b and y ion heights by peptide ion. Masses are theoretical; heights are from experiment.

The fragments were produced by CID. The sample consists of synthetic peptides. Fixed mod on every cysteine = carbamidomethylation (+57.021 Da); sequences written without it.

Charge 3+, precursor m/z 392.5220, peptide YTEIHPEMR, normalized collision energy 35
175.1190 2 y1
218.1047 1 y3 2+
265.1183 28 b2
266.6310 40 y4 2+
306.1594 8 y2
322.6556 6 b5 2+
335.1605 21 y5 2+
391.7025 1 y6 2+
394.1609 1 b3
435.2020 3 y3
435.7032 3 b7 2+
456.2238 100 y7 2+
501.2235 1 b8 2+
506.7477 98 y8 2+
507.2449 80 b4
532.2548 38 y4
644.3038 5 b5
669.3137 4 y5
782.3978 1 y6

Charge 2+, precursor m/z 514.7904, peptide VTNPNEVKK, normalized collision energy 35
201.1234 11 b2
275.2078 3 y2
315.1663 7 b3
374.2762 7 y3
412.2191 8 b4
414.7323 100 y7 2+
465.2562 42 y8 2+
503.3188 10 y4
526.2620 2 b5
617.3617 10 y5
655.3046 5 b6
714.4145 80 y6
754.3730 20 b7
828.4574 65 y7
882.4680 12 b8
929.5051 4 y8

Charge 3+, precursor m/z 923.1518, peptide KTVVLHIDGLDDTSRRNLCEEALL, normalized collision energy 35
271.1891 1 b5 2+
316.2231 4 y3
329.2183 4 b3
396.2605 4 b7 2+
428.2867 5 b4
445.2657 7 y4
482.2847 17 b9 2+
538.8268 12 b10 2+
541.3708 17 b5
559.2872 12 y9 2+
574.3083 8 y5
596.3402 4 b11 2+
637.3377 6 y10 2+
678.4297 18 b6
704.3776 12 b13 2+
731.3776 51 y12 2+
734.3389 14 y6
747.8936 10 b14 2+
788.8911 35 y13 2+
791.5138 72 b7
846.4045 33 y14 2+
906.5407 58 b8
931.4573 54 y16 2+
961.4659 9 y8
963.5622 2 b9
988.9708 48 y17 2+
1017.5582 7 b18 2+
1045.5128 59 y18 2+
1076.6462 6 b10
1097.5735 5 b19 2+
1114.0422 76 y19 2+
1117.5670 7 y9
1162.0948 26 b20 2+
1170.5842 100 y20 2+
1191.6732 8 b11
1220.1184 22 y21 2+
1226.6161 17 b21 2+
1269.6527 53 y22 2+
1273.6681 7 y10
1306.7002 17 b12
1318.6766 6 b23 2+
1360.7002 3 y11
1461.7478 8 y12
1494.7799 5 b14
1576.7748 4 y13
1861.9072 3 y16

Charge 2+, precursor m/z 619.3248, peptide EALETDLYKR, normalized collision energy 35
175.1190 2 y1
201.0870 9 b2
303.2139 12 y2
314.1711 6 b3
398.2216 17 y6 2+
443.2137 7 b4
462.7429 11 y7 2+
466.2773 24 y3
519.2849 82 y8 2+
532.2689 2 b9 2+
544.2613 7 b5
554.8035 36 y9 2+
579.3613 47 y4
659.2883 8 b6
694.3882 32 y5
772.3723 3 b7
795.4359 100 y6
924.4785 62 y7
935.4357 7 b8
1037.5626 18 y8
1063.5306 3 b9
1108.5997 1 y9

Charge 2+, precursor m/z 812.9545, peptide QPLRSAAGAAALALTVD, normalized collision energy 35
233.1132 2 y2
334.1609 8 y3
339.2027 3 b3
391.2194 2 b8 2+
447.2449 11 y4
462.2565 2 b10 2+
495.3038 8 b4
497.7751 9 b11 2+
518.2820 18 y5
554.3171 15 b12 2+
582.3358 23 b5
589.8356 42 b13 2+
631.3661 24 y6
646.3777 45 b14 2+
653.3729 17 b6
696.9016 52 b15 2+
700.3988 8 y15 2+
702.4033 35 y7
724.4100 23 b7
746.4357 100 b16 2+
748.9252 13 y16 2+
773.4404 19 y8
844.4775 5 y9
852.4686 15 b9
901.4989 7 y10
923.5057 21 b10
972.5360 7 y11
994.5428 18 b11
1043.5731 3 y12
1107.6270 37 b12
1130.6052 5 y13
1178.6641 27 b13
1286.7063 2 y14
1291.7480 23 b14
1392.7958 2 b15
1399.7904 2 y15

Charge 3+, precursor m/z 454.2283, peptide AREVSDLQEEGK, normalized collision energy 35
147.1128 2 y1
167.0921 1 y3 2+
204.1343 11 y2
228.1455 4 b2
231.6134 2 y4 2+
272.1479 6 b5 2+
295.6426 13 y5 2+
329.6614 9 b6 2+
333.1768 12 y3
352.1847 23 y6 2+
357.1881 5 b3
386.2034 100 b7 2+
409.6982 13 y7 2+
450.2327 1 b8 2+
456.2565 2 b4
462.2195 56 y4
502.7484 1 y9 2+
514.7540 13 b9 2+
543.2885 12 b5
567.2697 1 y10 2+
579.2753 16 b10 2+
590.2780 73 y5
607.7860 8 b11 2+
658.3155 26 b6
703.3621 5 y6
771.3995 9 b7
818.3890 4 y7
899.4581 2 b8
905.4211 1 y8
1028.5007 1 b9

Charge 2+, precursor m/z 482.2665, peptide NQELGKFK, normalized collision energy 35
147.1128 4 y1
240.1525 1 y4 2+
243.1088 38 b2
294.1812 34 y2
361.2158 1 y6 2+
372.1514 31 b3
409.2138 12 b7 2+
422.2762 7 y3
425.2451 17 y7 2+
479.2976 1 y4
485.2354 3 b4
542.2569 4 b5
592.3817 51 y5
670.3519 5 b6
721.4243 100 y6
817.4203 13 b7
849.4828 2 y7

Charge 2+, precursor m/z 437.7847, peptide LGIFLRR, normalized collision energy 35
171.1128 12 b2
175.1190 94 y1
284.1969 18 b3
296.1899 39 y4 2+
331.2201 13 y2
352.7319 63 y5 2+
381.2427 86 y6 2+
431.2653 15 b4
444.3041 12 y3
544.3494 9 b5
591.3726 35 y4
700.4504 100 b6
704.4566 16 y5
761.4781 7 y6

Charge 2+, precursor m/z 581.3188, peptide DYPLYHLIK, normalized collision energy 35
260.1969 1 y2
279.0975 4 b2
337.2052 1 y5 2+
373.2809 1 y3
376.1503 1 b3
393.7473 1 y6 2+
395.1819 1 b6 2+
442.2737 100 y7 2+
451.7240 1 b7 2+
489.2344 1 b4
508.2660 1 b8 2+
510.3398 4 y4
523.8053 29 y8 2+
652.2977 1 b5
673.4032 7 y5
786.4872 4 y6
789.3566 1 b6
883.5400 28 y7
902.4407 1 b7
1015.5247 4 b8

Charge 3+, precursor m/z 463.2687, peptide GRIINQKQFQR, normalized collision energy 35
152.0924 1 y2 2+
164.1106 1 b3 2+
175.1190 8 y1
214.1299 4 b2
220.6526 1 b4 2+
277.6741 4 b5 2+
289.6559 3 y4 2+
303.1775 6 y2
327.2139 7 b3
341.7034 2 b6 2+
353.7034 14 y5 2+
405.7509 3 b7 2+
417.7327 2 y6 2+
440.2980 30 b4
450.2459 60 y3
469.7802 6 b8 2+
474.7541 3 y7 2+
531.2961 5 y8 2+
543.3143 5 b9 2+
554.3409 28 b5
578.3045 100 y4
587.8382 11 y9 2+
607.3436 4 b10 2+
682.3995 36 b6
706.3995 12 y5
810.4944 15 b7
834.4581 1 y6
938.5530 1 b8
948.5010 1 y7